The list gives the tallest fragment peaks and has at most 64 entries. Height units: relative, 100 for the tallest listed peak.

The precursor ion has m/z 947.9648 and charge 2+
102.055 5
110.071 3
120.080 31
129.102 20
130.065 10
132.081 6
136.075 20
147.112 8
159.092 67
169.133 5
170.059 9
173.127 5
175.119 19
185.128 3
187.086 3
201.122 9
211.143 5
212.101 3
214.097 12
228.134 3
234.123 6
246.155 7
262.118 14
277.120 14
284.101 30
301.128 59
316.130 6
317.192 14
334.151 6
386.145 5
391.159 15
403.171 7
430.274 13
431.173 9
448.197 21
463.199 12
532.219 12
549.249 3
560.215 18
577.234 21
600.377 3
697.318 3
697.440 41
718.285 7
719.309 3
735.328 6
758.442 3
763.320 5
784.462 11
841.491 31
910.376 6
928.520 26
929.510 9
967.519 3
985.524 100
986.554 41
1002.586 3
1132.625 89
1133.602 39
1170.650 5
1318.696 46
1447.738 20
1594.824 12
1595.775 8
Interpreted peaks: 175.119 [y1+], 246.155 [y2+], 317.192 [y3+], 430.274 [y4+], 600.377 [y6+], 697.440 [y7+], 784.462 [y8+], 841.491 [y9+], 928.520 [y10+], 985.524 [y11+], 1132.625 [y12+], 1318.696 [y13+], 1447.738 [y14+], 1594.824 [y15+], 301.128 [b2+], 448.197 [b3+], 577.234 [b4+], 763.320 [b5+], 910.376 [b6+], 967.519 [y11-H2O+], 284.101 [b2-NH3+], 431.173 [b3-NH3+], 560.215 [b4-NH3+], 549.249 [a4+], 735.328 [a5+], 185.128 [LA internal], 234.123 [NF-CO internal], 262.118 [NF internal], 277.120 [FE internal], 316.130 [EW internal], 391.159 [NFE internal], 463.199 [FEW internal], 102.055 [imm. E], 120.080 [imm. F], 159.092 [imm. W]
ID: WNFEWFGSGSPGLLAAR (99%)
Mods: none; Matched intensity: 74%; Precursor neutral mass: 1893.915 Da

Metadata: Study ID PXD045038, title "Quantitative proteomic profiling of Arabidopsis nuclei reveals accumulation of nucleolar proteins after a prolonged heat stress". Species of origin: Arabidopsis thaliana. The sample: strain: Col-0; material: seedling nuclei; time: 15-day-old seedlings; medium: MS medium with 1% sucrose; extract: nuclear protein extract. Protease: trypsin. MS/MS acquired on Q Exactive Plus.